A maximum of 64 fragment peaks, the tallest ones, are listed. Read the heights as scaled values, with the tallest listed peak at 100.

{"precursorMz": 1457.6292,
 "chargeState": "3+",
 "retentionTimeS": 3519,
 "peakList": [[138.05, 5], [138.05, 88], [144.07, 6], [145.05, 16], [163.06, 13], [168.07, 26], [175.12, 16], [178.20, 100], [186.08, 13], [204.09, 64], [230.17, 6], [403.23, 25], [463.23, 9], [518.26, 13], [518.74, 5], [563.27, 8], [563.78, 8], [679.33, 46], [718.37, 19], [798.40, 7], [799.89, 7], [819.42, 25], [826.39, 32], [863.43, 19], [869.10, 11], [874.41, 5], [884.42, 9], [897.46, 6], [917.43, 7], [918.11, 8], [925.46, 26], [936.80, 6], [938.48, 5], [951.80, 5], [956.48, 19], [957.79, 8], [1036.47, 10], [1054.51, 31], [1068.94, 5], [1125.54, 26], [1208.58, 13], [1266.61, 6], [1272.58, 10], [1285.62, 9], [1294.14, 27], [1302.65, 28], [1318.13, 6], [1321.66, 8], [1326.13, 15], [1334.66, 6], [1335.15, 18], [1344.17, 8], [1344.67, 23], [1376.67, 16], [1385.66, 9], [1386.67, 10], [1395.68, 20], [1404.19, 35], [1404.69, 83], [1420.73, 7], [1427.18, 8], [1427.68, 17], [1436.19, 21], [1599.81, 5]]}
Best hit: (tmt)-GNYDFVEAM(ox)IVNN(HexNAc2Hex8)HTSLDVER
Conf.: 90%
PTMs: a TMT 6/10/11-plex tag on the N-terminus, oxidation on M9 and an N-glycan of composition HexNAc2Hex8 on N13; Monoisotopic mass: 4369.8615 Da; Precursor error: +1.0 ppm; Share of listed intensity explained: 52%; From protein: Neutral cholesterol ester hydrolase 1 (Nceh1, Q8BLF1); Residues: 258-278; Protein's organism: Mus musculus; Measured neutral mass: 4369.866 Da; Stretches of unproven order: G1-D4, V11-N13, S16-L17, V19-E20
What each peak is:
oxonium HexNAc fragment	138.05
oxonium HexNAc fragment	144.07
oxonium HexNAc-2H2O	168.07
y(1)	175.12
oxonium HexNAc-H2O	186.08
oxonium HexNAc	204.09
tag ion	230.17
y(3)	403.23
y(4)	518.26
b(4)	679.33
y(6)	718.37
a(5)	798.40
y(7)	819.42
b(5)	826.39
a(6)	897.46
b(6)	925.46
y(8)-18	938.48
y(8)	956.48
Y1^3	957.79
b(7)	1054.51
b(8)	1125.54
b(9)-64	1208.58
y(11)-17	1266.61
b(9)	1272.58
b(10)-64	1321.66
Y0^2	1334.66
Y0^2 isotope	1335.15
b(10)	1385.66
b(11)-64	1420.73
Y1^2	1436.19

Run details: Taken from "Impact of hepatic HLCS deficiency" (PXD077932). Species of origin: Mus musculus. The digesting enzyme was trypsin. MS instrument: Orbitrap Fusion Lumos | fragmentation: HCD.